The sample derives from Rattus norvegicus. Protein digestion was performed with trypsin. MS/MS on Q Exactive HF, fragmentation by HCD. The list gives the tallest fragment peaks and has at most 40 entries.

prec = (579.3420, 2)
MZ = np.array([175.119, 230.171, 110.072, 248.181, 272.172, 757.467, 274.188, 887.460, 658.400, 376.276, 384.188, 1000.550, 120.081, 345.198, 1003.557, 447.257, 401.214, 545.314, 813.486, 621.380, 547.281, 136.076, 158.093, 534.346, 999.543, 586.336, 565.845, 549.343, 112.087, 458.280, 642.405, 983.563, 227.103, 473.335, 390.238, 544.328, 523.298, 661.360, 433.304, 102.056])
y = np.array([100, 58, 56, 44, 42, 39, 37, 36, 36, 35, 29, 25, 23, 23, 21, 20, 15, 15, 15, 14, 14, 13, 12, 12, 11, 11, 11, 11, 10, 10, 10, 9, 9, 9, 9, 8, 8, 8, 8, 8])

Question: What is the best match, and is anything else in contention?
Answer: [+229.1629]-DLSLVPER
P(correct): 99%
Alternatives: none

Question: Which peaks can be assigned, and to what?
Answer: {"y1": 175.119, "whole tag": 230.171, "b5": 757.467, "b4": 658.400, "y3-NH3": 384.188, "b1": 345.198, "y3": 401.214, "b3": 545.314, "y7": 813.486, "y1-NH3": 158.093, "imm. R-NH3": 112.087, "b2": 458.280, "b7": 983.563, "imm. E": 102.056}

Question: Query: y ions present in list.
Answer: y1, y3 and y7.

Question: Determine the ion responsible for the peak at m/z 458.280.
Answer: m/z 458.280 is identified as b2, representing the first 2 residues (DL), charge 1+.

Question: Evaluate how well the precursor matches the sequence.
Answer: The theoretical value, m/z 579.3400, yields a relative error of +3.4 ppm.